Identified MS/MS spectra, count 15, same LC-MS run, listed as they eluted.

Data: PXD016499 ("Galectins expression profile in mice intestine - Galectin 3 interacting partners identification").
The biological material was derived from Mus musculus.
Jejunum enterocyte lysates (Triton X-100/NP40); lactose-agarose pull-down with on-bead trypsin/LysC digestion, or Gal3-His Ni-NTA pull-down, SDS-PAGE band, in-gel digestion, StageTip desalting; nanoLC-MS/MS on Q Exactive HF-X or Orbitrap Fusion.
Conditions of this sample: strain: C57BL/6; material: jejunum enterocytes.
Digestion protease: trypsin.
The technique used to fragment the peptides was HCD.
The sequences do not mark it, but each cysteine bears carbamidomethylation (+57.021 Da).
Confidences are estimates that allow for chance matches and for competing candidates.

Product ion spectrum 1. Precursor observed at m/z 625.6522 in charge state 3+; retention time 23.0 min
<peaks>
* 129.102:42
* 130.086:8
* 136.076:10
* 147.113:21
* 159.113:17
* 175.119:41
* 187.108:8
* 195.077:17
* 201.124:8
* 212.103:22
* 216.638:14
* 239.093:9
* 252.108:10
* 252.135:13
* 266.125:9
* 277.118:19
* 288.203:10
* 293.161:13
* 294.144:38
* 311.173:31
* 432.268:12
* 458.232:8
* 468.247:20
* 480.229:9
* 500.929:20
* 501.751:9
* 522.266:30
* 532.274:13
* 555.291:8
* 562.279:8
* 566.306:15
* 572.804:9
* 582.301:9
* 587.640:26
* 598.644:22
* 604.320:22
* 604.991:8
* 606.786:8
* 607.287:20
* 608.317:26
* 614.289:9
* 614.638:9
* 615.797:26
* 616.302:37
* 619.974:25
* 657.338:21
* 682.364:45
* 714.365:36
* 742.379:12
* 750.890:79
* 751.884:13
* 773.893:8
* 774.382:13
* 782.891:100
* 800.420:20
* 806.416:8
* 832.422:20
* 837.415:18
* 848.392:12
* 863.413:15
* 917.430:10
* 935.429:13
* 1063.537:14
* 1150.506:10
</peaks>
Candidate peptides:
1. NPVHNGHALLM[+15.9949]QDTRR (strong)
Calculated monoisotopic mass: 1873.9329 Da
Fragment ions:
- 175.119: y1+
- 432.268: y3+
- 216.638: y3++
- 468.247: y7++
- 657.338: y11++
- 714.365: y12++
- 782.891: y13++
- 522.266: y13+++
- 832.422: y14++
- 555.291: y14+++
- 587.640: y15+++
- 212.103: b2+
- 311.173: b3+
- 562.279: b5+
- 682.364: y12-CH4SO++
- 750.890: y13-CH4SO++
- 773.893: y13-H2O++
- 774.382: y13-NH3++
- 195.077: b2-NH3+
- 293.161: b3-H2O+
- 294.144: b3-NH3+
- 604.320: precursor-CH4SO+++
- 619.974: precursor-NH3+++
- 266.125: internal GHA

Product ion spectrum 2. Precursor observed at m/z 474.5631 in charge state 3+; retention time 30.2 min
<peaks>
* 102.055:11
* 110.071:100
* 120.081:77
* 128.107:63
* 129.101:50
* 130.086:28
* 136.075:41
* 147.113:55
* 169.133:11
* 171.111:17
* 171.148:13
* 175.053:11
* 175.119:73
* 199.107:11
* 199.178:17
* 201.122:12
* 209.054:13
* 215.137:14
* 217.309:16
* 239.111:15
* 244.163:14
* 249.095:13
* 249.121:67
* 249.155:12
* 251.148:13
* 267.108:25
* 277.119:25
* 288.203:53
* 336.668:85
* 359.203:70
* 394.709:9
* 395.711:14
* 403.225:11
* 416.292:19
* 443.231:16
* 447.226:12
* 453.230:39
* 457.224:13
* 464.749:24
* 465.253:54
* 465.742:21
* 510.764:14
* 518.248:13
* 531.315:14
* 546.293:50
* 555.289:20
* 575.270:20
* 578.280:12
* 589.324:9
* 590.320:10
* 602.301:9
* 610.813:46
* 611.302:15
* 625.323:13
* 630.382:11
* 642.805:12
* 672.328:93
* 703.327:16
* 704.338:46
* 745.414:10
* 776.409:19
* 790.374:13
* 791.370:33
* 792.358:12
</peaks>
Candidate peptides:
1. HEAFM[+15.9949]PFSAGRR (strong)
Calculated monoisotopic mass: 1420.6670 Da
Fragment ions:
- 175.119: y1+
- 578.280: y10++
- 642.805: y11++
- 267.108: b2+
- 546.293: y10-CH4SO++
- 610.813: y11-CH4SO++
- 249.095: b2-H2O+
- 239.111: a2+
- 453.230: precursor-CH4SO+++
- 102.055: imm. E
- 110.071: imm. H
- 120.081: imm. F

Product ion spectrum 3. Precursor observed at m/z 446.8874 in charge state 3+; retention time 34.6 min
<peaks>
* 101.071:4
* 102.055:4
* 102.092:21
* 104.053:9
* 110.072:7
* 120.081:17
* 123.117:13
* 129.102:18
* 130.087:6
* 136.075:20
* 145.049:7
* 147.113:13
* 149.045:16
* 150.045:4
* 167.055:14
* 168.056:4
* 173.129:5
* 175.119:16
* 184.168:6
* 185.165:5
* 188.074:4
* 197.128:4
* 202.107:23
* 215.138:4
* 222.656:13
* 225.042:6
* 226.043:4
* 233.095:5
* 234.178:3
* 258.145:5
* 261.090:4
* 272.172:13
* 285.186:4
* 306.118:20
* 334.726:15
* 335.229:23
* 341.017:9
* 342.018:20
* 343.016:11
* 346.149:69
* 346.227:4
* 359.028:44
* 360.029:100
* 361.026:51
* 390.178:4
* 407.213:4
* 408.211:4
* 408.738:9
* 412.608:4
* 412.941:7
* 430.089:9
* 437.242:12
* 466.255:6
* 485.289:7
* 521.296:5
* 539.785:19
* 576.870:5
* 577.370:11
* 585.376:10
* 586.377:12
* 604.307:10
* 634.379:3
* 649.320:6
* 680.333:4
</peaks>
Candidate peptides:
1. MEFDEKDLRR (strong)
Calculated monoisotopic mass: 1337.6398 Da
Fragment ions:
- 175.119: y1+
- 222.656: y3++
- 408.738: y6++
- 466.255: y7++
- 539.785: y8++
- 604.307: y9++
- 261.090: b2+
- 233.095: a2+
- 102.055: imm. E
- 104.053: imm. M
- 120.081: imm. F

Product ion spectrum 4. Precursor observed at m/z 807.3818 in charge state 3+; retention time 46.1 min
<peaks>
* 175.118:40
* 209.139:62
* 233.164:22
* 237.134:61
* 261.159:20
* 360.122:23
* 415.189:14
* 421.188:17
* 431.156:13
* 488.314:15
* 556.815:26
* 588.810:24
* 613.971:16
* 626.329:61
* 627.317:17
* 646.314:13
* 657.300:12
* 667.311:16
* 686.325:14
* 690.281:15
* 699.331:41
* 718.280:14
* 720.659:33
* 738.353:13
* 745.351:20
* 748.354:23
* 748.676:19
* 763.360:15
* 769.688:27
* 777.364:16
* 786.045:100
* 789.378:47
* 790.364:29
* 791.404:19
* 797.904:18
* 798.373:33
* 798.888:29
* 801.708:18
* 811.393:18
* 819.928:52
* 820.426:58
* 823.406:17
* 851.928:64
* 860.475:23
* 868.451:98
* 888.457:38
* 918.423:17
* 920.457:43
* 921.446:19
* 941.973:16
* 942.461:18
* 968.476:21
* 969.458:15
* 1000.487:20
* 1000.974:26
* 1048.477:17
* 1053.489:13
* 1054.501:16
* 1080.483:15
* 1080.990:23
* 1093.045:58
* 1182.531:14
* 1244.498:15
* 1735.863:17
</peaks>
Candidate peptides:
1. IFCCHGGLSPDLQSM[+15.9949]EQIRR (strong)
Calculated monoisotopic mass: 2419.1195 Da
Fragment ions:
- 175.118: y1+
- 588.810: y9++
- 646.314: y10++
- 738.353: y12++
- 823.406: y14++
- 851.928: y15++
- 920.457: y16++
- 1000.487: y17++
- 1080.483: y18++
- 720.659: y18+++
- 769.688: y19+++
- 261.159: b2+
- 421.188: b3+
- 718.280: b5+
- 1244.498: b11+
- 686.325: y11-NH3++
- 819.928: y15-CH4SO++
- 888.457: y16-CH4SO++
- 968.476: y17-CH4SO++
- 233.164: a2+
- 690.281: a5+
- 786.045: precursor-CH4SO+++
- 801.708: precursor-NH3+++
- 820.426: y15-CH4SO++ isotope
- 1080.990: y18++ isotope

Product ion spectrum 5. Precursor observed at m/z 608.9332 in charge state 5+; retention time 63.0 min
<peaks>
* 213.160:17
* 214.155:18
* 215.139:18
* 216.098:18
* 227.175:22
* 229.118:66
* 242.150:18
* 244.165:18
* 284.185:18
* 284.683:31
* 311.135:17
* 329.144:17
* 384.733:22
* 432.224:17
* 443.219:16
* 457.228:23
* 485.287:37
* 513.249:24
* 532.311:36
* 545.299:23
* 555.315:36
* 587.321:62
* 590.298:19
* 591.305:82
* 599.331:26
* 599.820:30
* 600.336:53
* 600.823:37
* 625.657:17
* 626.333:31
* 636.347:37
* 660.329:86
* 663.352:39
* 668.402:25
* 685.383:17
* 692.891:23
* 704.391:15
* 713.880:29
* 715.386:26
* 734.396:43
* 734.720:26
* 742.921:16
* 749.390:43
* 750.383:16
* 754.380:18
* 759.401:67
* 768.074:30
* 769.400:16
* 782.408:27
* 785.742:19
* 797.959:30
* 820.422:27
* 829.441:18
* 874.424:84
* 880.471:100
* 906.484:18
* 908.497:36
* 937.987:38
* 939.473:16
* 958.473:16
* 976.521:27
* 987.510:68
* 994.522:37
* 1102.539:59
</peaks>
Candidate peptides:
1. LLEAQIATGGVIDPVHSHRVPVDVAYQR (strong)
Calculated monoisotopic mass: 3039.6254 Da
Fragment ions:
- 636.347: y5+
- 713.880: y12++
- 782.408: y13++
- 880.471: y15++
- 587.321: y15+++
- 937.987: y16++
- 625.657: y16+++
- 994.522: y17++
- 663.352: y17+++
- 715.386: y19+++
- 734.396: y20+++
- 768.074: y21+++
- 829.441: y23+++
- 976.521: y27+++
- 227.175: b2+
- 555.315: b5+
- 668.402: b6+
- 216.098: internal TGG
- 311.135: internal EAQ-H2O
- 329.144: internal EAQ
Another precursor seems to contribute: IDLDVDIEQR (2+, m/z 608.32): b2+ 229.118, b4+ 457.228, y5+ 660.329, y6+ 759.401, y7+ 874.424, y8+ 987.510, y9+ 1102.539

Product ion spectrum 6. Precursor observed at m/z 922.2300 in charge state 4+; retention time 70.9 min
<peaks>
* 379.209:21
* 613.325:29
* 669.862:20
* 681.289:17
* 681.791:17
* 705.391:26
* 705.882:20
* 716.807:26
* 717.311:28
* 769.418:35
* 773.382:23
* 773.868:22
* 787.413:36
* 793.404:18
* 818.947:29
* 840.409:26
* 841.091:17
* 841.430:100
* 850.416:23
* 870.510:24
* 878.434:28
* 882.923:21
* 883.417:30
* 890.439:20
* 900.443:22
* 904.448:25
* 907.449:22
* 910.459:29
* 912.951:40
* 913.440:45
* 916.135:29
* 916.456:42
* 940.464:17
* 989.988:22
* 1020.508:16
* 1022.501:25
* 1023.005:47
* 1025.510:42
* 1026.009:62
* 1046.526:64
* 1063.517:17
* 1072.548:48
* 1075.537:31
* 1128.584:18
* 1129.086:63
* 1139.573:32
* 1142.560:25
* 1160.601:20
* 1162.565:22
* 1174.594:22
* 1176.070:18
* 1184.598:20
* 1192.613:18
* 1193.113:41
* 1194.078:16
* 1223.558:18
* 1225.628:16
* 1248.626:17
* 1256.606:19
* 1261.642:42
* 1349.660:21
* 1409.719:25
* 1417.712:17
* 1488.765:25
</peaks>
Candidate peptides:
1. KQSKPVTTPEEIAQVATISANGDKDIGNIISDAM[+15.9949]K (strong)
Calculated monoisotopic mass: 3684.8880 Da
Fragment ions:
- 793.404: y7+
- 907.449: y8+
- 882.923: y17++
- 989.988: y19++
- 1025.510: y20++
- 1174.594: y23++
- 870.510: b8+
- 1225.628: b11+
- 613.325: b11++
- 669.862: b12++
- 705.391: b13++
- 769.418: b14++
- 818.947: b15++
- 890.439: y8-NH3+
- 1128.584: y11-CH4SO+
- 1417.712: y13-H2O+
- 883.417: y17++ isotope
- 1026.009: y20++ isotope

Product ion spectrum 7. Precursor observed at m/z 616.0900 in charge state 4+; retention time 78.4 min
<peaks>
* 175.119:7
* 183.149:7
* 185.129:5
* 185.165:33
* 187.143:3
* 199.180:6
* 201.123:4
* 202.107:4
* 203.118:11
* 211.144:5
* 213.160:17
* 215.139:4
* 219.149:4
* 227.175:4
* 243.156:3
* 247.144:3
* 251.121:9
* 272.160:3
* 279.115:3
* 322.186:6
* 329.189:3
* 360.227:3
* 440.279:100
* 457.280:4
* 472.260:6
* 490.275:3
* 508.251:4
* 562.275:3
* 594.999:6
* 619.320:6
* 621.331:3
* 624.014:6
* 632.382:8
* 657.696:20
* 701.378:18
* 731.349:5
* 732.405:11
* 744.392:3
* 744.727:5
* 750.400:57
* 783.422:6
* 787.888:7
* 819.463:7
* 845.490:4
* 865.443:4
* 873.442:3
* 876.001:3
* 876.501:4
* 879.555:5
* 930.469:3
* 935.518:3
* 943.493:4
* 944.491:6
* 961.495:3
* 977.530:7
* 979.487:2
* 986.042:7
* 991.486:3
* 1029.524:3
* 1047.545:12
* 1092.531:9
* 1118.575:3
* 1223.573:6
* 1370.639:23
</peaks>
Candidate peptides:
1. IVFMTTNYIDRLDPALIRPGR (strong)
Calculated monoisotopic mass: 2460.3311 Da
Fragment ions:
- 175.119: y1+
- 329.189: y3+
- 879.555: y8+
- 440.279: y8++
- 632.382: y11++
- 935.518: y16++
- 624.014: y16+++
- 986.042: y17++
- 657.696: y17+++
- 701.378: y18+++
- 750.400: y19+++
- 783.422: y20+++
- 213.160: b2+
- 360.227: b3+
- 819.463: y14-NH3++
- 977.530: y17-NH3++
- 185.165: a2+
- 185.129: internal AL
- 199.180: internal LI-CO
- 219.149: internal VF-CO
- 227.175: internal LI
- 247.144: internal VF
- 251.121: internal FM-CO
- 279.115: internal FM

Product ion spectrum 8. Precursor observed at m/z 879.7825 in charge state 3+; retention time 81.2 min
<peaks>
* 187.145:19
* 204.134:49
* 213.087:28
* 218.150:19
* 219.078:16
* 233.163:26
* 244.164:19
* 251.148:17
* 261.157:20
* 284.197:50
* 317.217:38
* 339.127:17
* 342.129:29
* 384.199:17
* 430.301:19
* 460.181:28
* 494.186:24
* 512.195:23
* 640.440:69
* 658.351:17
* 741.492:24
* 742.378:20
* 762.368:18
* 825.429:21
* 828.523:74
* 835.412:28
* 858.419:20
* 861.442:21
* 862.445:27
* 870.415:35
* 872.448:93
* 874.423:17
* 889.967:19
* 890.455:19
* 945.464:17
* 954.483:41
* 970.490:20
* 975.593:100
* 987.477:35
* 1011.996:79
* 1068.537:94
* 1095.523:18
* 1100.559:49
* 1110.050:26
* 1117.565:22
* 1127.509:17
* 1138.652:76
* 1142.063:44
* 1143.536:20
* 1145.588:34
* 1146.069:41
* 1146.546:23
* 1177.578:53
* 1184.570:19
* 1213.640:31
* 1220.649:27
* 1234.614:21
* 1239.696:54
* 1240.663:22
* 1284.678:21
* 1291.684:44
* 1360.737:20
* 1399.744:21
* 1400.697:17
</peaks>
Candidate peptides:
1. GILAM[+15.9949]LDEECLRPGVVSDSTFLAK (strong)
Calculated monoisotopic mass: 2636.3190 Da
Fragment ions:
- 218.150: y2+
- 1220.649: y12+
- 825.429: y15++
- 889.967: y16++
- 954.483: y17++
- 1011.996: y18++
- 1068.537: y19++
- 1142.063: y20++
- 1177.578: y21++
- 284.197: b3+
- 945.464: y17-H2O++
- 1110.050: y20-CH4SO++

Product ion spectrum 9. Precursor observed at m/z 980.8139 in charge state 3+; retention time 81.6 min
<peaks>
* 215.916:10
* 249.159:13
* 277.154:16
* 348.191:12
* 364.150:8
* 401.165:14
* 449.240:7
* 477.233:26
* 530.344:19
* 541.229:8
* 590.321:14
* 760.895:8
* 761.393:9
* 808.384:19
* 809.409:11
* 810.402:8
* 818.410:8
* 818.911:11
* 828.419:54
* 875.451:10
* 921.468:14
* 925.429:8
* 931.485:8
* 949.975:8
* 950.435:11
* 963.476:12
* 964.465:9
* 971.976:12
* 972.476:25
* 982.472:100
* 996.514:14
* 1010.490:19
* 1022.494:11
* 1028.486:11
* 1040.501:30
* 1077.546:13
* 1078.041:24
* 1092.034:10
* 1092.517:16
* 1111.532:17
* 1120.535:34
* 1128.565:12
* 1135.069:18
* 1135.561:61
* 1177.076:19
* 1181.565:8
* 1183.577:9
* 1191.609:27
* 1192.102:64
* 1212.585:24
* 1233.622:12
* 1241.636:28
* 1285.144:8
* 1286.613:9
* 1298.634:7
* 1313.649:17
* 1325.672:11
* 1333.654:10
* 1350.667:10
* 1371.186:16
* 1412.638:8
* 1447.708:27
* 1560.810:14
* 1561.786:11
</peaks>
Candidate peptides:
1. AEDGSVIDYELIDQDARELYDAGVKR (strong)
Calculated monoisotopic mass: 2939.4149 Da
Fragment ions:
- 530.344: y5+
- 760.895: y13++
- 818.410: y14++
- 931.485: y16++
- 1077.546: y18++
- 1135.069: y19++
- 1191.609: y20++
- 809.409: y14-H2O++
- 541.229: b6-H2O+
- 761.393: y13++ isotope
- 818.911: y14++ isotope
- 1078.041: y18++ isotope
- 1192.102: y20++ isotope

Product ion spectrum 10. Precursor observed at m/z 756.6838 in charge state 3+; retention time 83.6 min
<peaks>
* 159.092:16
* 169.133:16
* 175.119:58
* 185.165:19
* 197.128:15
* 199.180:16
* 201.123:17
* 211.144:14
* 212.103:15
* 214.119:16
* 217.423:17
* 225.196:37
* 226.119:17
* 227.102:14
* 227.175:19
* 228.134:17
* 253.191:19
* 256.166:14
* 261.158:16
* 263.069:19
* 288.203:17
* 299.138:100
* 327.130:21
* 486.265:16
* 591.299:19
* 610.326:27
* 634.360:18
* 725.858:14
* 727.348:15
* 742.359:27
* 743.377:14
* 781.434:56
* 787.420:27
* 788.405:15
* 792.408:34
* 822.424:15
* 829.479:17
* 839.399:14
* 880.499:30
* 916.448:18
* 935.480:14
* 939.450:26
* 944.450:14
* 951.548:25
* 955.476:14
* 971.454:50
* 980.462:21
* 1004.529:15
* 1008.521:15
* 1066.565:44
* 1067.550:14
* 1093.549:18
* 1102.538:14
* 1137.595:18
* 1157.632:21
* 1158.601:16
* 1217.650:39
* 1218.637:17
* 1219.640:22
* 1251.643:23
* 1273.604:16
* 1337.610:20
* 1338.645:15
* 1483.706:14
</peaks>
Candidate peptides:
1. YYGGTEFIDELEM[+15.9949]LCQKR (strong)
Calculated monoisotopic mass: 2267.0239 Da
Fragment ions:
- 175.119: y1+
- 591.299: y4+
- 980.462: y7+
- 1093.549: y8+
- 1337.610: y10+
- 725.858: y11++
- 971.454: y16++
- 327.130: b2+
- 787.420: y6-CH4SO+
- 939.450: y16-CH4SO++
- 299.138: a2+

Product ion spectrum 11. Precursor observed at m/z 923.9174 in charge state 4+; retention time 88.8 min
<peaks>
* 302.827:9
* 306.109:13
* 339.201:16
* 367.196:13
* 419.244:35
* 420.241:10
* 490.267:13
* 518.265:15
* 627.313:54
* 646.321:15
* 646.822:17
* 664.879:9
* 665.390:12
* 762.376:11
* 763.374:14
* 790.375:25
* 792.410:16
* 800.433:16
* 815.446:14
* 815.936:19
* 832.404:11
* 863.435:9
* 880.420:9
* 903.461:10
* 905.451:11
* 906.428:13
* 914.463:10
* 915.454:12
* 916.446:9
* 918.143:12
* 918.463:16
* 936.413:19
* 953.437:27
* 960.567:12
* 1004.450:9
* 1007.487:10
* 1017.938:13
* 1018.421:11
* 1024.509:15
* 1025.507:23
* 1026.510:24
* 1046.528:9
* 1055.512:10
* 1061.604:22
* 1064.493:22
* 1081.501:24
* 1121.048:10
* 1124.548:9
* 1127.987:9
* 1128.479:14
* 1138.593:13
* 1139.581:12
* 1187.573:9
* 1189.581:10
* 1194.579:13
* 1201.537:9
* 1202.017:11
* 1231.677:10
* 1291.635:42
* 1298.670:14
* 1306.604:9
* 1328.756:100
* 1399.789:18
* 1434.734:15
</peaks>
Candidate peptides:
1. DEDKDKVGNIEYFGM[+15.9949]GGYYGFPLQYYPYYGK (strong)
Calculated monoisotopic mass: 3691.6494 Da
Fragment ions:
- 367.196: y3+
- 627.313: y5+
- 790.375: y6+
- 953.437: y7+
- 1081.501: y8+
- 1194.579: y9+
- 1291.635: y10+
- 646.321: y10++
- 936.413: b17++
- 1017.938: b18++
- 1127.987: b20++
- 1201.537: b21++
- 1306.604: b23++
- 1064.493: y8-NH3+
- 339.201: internal PLQ
- 646.822: y10++ isotope
- 1128.479: b20++ isotope

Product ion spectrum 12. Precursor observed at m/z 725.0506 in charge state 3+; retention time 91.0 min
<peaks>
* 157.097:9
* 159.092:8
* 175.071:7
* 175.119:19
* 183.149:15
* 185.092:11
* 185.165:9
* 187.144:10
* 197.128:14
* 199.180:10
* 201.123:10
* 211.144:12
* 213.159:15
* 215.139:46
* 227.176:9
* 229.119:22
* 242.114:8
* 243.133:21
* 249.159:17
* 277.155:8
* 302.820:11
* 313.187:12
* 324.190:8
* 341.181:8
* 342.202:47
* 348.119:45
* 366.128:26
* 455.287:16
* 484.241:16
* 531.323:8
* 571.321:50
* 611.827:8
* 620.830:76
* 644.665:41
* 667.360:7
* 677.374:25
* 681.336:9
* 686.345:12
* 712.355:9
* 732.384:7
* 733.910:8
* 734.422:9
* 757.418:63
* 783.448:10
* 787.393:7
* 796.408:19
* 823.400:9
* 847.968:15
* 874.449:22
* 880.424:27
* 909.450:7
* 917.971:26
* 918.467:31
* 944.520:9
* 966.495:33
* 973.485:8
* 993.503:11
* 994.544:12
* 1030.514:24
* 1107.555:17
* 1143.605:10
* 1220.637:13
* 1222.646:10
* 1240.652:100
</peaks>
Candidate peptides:
1. DSYIEVLLPLGTDPELRDK (very strong)
Calculated monoisotopic mass: 2172.1314 Da
Fragment ions:
- 531.323: y4+
- 757.418: y6+
- 973.485: y8+
- 1030.514: y9+
- 1143.605: y10+
- 1240.652: y11+
- 620.830: y11++
- 677.374: y12++
- 733.910: y13++
- 783.448: y14++
- 847.968: y15++
- 366.128: b3+
- 1222.646: y11-H2O+
- 611.827: y11-H2O++
- 348.119: b3-H2O+
- 175.071: a2+
- 324.190: internal IEV-H2O
- 342.202: internal IEV
- 455.287: internal IEVL
Another precursor seems to contribute: ELPSGVEELLNLGHDPLADR (3+, m/z 725.37): y1+ 175.119, b2+ 243.133, b5+ 484.241, y5+ 571.321, y6+ 686.345, b7+ 712.355, y7+ 823.400, y8+ 880.424, y9+ 993.503, y10+ 1107.555, y11+ 1220.637

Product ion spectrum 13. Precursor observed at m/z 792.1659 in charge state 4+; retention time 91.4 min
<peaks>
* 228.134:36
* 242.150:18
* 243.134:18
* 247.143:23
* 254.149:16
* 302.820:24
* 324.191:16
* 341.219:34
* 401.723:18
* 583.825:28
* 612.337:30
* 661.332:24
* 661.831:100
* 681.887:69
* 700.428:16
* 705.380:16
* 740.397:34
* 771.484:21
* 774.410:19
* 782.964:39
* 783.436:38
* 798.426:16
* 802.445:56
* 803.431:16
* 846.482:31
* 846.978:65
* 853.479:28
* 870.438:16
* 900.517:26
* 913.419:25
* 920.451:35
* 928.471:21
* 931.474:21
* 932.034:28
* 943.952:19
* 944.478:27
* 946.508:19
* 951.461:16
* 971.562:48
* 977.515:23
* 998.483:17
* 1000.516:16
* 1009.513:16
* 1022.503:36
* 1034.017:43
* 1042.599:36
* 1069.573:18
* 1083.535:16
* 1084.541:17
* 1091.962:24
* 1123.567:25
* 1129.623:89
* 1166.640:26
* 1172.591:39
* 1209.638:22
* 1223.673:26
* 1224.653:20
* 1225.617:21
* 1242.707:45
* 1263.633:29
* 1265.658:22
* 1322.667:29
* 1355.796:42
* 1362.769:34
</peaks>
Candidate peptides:
1. IQAAGGIELFVGGIGPDGHIAFNEPGSSLVSR (strong)
Calculated monoisotopic mass: 3164.6255 Da
Fragment ions:
- 705.380: y7+
- 802.445: y8+
- 401.723: y8++
- 931.474: y9+
- 1263.633: y12+
- 920.451: y18++
- 1034.017: y21++
- 1083.535: y22++
- 242.150: b2+
- 740.397: b8+
- 853.479: b9+

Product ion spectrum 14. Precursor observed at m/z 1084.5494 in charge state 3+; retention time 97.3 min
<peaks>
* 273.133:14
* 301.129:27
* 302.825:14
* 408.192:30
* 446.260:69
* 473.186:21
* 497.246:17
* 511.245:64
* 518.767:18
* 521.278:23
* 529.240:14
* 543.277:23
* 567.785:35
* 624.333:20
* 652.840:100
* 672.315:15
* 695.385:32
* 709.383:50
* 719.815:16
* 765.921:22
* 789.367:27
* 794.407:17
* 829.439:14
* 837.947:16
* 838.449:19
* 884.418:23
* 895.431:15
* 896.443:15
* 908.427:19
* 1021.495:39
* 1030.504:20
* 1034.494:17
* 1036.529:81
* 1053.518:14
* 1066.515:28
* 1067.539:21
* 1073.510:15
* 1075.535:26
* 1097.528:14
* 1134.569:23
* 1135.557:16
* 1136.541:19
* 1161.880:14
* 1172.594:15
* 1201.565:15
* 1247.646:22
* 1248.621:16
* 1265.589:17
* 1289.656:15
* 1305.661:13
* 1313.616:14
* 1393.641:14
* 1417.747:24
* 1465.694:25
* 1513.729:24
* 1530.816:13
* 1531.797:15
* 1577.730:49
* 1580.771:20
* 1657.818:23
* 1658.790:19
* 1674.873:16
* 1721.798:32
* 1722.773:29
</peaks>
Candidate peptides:
1. HYLDQLNHILGILGSPSQEDLNCIINM[+15.9949]K (very strong)
Calculated monoisotopic mass: 3250.6115 Da
Fragment ions:
- 408.192: y3+
- 521.278: y4+
- 908.427: y7+
- 1136.541: y9+
- 1265.589: y10+
- 1393.641: y11+
- 1577.730: y13+
- 789.367: y13++
- 1721.798: y15+
- 301.129: b2+
- 529.240: b4+
- 884.418: b7+
- 1021.495: b8+
- 511.245: b8++
- 1134.569: b9+
- 567.785: b9++
- 1247.646: b10+
- 624.333: b10++
- 652.840: b11++
- 1417.747: b12+
- 709.383: b12++
- 1530.816: b13+
- 765.921: b13++
- 1674.873: b15+
- 837.947: b15++
- 1172.594: b21++
- 1513.729: y13-CH4SO+
- 1289.656: y23-NH3++
- 829.439: b15-NH3++
- 273.133: a2+
- 838.449: b15++ isotope

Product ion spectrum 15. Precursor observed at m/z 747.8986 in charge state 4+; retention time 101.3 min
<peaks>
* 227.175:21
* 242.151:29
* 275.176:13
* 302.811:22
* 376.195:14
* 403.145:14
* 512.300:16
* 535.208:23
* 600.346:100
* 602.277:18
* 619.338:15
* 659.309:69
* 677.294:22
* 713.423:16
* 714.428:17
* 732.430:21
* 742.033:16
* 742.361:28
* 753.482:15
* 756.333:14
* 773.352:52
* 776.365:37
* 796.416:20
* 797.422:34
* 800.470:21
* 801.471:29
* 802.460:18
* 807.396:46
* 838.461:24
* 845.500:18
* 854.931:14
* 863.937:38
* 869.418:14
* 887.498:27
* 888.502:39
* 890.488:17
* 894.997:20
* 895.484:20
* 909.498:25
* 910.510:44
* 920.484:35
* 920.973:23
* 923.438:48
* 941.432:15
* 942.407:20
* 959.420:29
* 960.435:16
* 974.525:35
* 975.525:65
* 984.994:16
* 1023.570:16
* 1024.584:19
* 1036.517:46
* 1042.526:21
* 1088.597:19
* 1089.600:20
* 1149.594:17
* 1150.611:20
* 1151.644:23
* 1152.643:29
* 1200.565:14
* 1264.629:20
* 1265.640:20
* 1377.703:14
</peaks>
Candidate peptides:
1. SFNRGDVFLLDLGKLIIQWNGPESNR (very strong)
Calculated monoisotopic mass: 2987.5617 Da
Fragment ions:
- 376.195: y3+
- 602.277: y5+
- 659.309: y6+
- 773.352: y7+
- 959.420: y8+
- 1200.565: y10+
- 920.484: y16++
- 677.294: b6+
- 776.365: b7+
- 923.438: b8+
- 1036.517: b9+
- 1149.594: b10+
- 1264.629: b11+
- 1377.703: b12+
- 838.461: b15++
- 894.997: b16++
- 756.333: y7-NH3+
- 941.432: y8-H2O+
- 942.407: y8-NH3+
- 797.422: y14-H2O++
- 1024.584: y18-H2O++
- 1265.640: b11+ isotope
Another precursor seems to contribute: LLGPSAAADILQLSSSLPLQSR (3+, m/z 746.42): b2+ 227.175, y5+ 600.346, y6+ 713.423, b9+ 796.416, b10+ 909.498, y9+ 974.525